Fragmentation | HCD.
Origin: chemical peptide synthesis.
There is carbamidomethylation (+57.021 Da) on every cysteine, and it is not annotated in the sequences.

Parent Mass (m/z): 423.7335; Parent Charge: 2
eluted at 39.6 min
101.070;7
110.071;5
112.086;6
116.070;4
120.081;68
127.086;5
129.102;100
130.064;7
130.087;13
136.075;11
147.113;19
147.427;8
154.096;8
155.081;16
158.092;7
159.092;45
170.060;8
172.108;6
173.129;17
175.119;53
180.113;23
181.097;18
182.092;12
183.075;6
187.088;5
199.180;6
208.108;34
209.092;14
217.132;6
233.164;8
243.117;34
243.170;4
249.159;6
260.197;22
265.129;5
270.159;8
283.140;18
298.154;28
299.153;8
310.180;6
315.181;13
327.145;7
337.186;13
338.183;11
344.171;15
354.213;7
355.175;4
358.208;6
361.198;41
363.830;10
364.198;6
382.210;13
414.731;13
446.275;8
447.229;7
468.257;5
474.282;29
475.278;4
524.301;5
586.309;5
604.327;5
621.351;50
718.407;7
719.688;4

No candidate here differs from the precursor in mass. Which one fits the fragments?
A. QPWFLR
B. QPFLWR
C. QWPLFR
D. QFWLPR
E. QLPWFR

Option B. Matched b and y ions by option: 3 for A, 5 for B, 2 for C, 2 for D and 2 for E.

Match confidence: 0.99
Ions assigned: a1 at 101.070, immonium R-NH3 at 112.086, immonium F at 120.081, y1-NH3 at 158.092, immonium W at 159.092, y1 at 175.119, b2-H2O at 208.108, b2-NH3 at 209.092, y2-NH3 at 344.171, b3-H2O at 355.175, y2 at 361.198, precursor-H2O++ at 414.731, b4-H2O at 468.257, y3 at 474.282, y4-NH3 at 604.327, y4 at 621.351, y5 at 718.407